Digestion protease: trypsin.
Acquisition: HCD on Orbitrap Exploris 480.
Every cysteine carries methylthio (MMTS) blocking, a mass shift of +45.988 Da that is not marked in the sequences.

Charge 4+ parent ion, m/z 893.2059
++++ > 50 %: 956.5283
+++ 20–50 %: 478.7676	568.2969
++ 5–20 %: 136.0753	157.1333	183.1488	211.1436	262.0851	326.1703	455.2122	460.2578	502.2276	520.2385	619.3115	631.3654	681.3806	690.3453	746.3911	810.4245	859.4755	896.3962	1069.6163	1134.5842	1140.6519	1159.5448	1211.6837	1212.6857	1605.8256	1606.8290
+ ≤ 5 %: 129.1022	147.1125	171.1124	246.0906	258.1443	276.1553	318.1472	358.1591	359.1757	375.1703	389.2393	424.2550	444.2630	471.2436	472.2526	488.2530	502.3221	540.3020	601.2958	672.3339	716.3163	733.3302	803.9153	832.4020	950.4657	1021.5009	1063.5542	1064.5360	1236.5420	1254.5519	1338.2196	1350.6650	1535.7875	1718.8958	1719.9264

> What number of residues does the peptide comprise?
A total of 33 residues.

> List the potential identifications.
LGM[Oxidation]GINMYPSSSLLGQHKDEAIAALPIDELIEK
Assignment confidence: 95%

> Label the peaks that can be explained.
y1-H2O (129.1022), Imm-Y (136.0753), y1 (147.1125), b2 (171.1124), internal LP-CO (183.1488), internal LP (211.1436), internal NM (246.0906), y2-H2O (258.1443), internal GM[Oxidation]G (262.0851), y2 (276.1553), b3 (318.1472), internal PID (326.1703), internal IDE (358.1591), internal INM (359.1757), b4 (375.1703), y3 (389.2393), b5-CH4SO (424.2550), internal PIDE (455.2122), a5 (460.2578), internal IDEL (471.2436), y8++ (478.7676), b5 (488.2530), y4 (502.3221), internal PIDEL (568.2969), y5 (631.3654), internal PIDELI (681.3806), b7-NH3 (716.3163), b7 (733.3302), y6 (746.3911), b8-CH4SO (832.4020), y7 (859.4755), b8 (896.3962), y8 (956.5283), y9 (1069.6163), y10 (1140.6519), y11 (1211.6837), y11 M+1 (1212.6857), b12-H2O (1236.5420), b12 (1254.5519)

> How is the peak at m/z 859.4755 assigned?
m/z 859.4755 is y7: the last 7 residues (IDELIEK), charge 1+.

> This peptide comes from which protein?
Plasma membrane ATPase (AXG93_1731s1010, A0A176VW81), residues 695 to 727 (not unique: other genes encoding it, 1).